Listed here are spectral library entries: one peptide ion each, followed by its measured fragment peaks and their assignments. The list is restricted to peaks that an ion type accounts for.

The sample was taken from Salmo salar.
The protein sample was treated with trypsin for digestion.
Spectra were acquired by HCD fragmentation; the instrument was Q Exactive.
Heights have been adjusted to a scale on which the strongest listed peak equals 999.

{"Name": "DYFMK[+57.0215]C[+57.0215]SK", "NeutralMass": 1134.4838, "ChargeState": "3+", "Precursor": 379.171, "mz": [120.081, 251.102, 136.076, 579.293, 355.671, 129.102, 429.205, 394.176, 147.113, 710.334, 130.086, 104.054, 290.150, 234.146], "intensity": [999, 975, 695, 281, 271, 255, 221, 212, 192, 176, 130, 90, 84, 65], "ion": ["immonium F", "a2", "immonium Y", "y4", "y5 2+", "y1-H2O", "y6 2+", "y3", "y1", "y5", "y1-NH3", "immonium M", "y4 2+", "y2"]}
Estimated probability: 0.90